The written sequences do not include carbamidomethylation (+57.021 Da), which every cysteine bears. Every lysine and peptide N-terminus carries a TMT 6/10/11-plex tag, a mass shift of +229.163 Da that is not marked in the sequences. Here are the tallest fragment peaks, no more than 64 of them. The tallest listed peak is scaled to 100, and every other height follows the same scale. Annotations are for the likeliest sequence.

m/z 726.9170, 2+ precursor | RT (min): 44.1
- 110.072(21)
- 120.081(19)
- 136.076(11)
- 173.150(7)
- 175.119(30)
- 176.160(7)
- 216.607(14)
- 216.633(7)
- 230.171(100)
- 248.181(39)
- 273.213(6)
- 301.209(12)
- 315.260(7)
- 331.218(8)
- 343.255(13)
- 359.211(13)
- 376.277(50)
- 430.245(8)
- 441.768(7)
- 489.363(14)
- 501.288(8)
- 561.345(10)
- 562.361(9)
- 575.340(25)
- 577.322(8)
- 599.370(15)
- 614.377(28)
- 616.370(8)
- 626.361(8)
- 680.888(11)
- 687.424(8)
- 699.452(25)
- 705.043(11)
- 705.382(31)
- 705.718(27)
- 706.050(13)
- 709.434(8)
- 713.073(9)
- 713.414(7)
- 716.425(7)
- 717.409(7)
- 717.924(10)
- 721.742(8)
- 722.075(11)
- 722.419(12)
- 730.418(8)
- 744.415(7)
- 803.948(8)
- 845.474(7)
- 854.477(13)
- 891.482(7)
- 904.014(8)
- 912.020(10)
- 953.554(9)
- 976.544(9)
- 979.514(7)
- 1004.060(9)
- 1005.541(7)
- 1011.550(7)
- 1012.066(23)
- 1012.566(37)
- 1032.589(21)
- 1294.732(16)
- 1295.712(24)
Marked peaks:
376.28,y1 +K
562.36,y2 +W
709.43,y3 +F
301.21,b1 +A
744.42,b5
891.48,b6 +F
273.21,a1
717.92,parent-H2O++
120.08,imm(F)
230.17,cleaved tag
Likeliest peptide: ASVEQFWK
Estimated probability: 55%

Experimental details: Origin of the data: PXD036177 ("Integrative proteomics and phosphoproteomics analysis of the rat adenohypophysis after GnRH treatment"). The sample derives from Rattus norvegicus. The sample: material: adenohypophysis; multiplexed conditions: negative control and GnRH (gonadorelin) treated. The protease here was trypsin. Fragmentation was carried out by HCD, with Q Exactive HF as the instrument.